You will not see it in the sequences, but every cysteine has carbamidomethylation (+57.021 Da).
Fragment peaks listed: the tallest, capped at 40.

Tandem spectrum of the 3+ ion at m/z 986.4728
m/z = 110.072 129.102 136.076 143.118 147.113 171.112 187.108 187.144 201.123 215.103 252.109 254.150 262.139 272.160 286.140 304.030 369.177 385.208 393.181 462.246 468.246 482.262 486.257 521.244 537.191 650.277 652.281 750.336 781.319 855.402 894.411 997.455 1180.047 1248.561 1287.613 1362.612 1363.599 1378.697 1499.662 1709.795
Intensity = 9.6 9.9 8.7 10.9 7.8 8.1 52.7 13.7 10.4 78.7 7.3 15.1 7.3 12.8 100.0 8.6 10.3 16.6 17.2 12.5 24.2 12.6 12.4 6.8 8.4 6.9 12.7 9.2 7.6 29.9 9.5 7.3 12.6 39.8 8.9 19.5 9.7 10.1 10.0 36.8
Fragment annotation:
y1 +K: 147.113
y2 +D: 262.139
y3 +M: 393.181
y4 +Q: 521.244
y5 +M: 652.281
y6 +E: 781.319
y7 +L: 894.411
y10 +PQE: 1248.561
y11 +N: 1362.612
y12 +H: 1499.662
y12++: 750.336
y14 +PL: 1709.795
y14++: 855.402
y20++: 1180.047
b2 +DV: 215.103
b3 +A: 286.140
b4 +V: 385.208
b5 +T: 486.257
y1-H2O: 129.102
b5-H2O: 468.246
a2: 187.108
VA-CO internal: 143.118
VA internal: 171.112
VT internal: 201.123
HN internal: 252.109
AVT-H2O internal: 254.150
AVT internal: 272.160
PLHN internal: 462.246
immonium H: 110.072
immonium Y: 136.076
First choice: DVAVTIGNSDYIPLHNPQELEMQMDK
ID confidence: near certain
Lower-ranked matches: n/a
Modifications: none; Formula: C127H201N33O44S2; Backbone bonds with an ion: 16 of 25; Protein match: Cell division protein (tou1, A0AAI8MP81); Taxon: Helicobacter cinaedi; Order not shown by the fragments: D1-V2, G7-I12, P13-L14, P17-E19

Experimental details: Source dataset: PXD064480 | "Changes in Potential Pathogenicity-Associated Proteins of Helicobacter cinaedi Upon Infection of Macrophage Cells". Sample species: Helicobacter cinaedi CCUG 18818 = ATCC BAA-847. Conditions of this sample: strain: ATCC BAA-847. Cleaved with trypsin. Instrument | Q Exactive HF.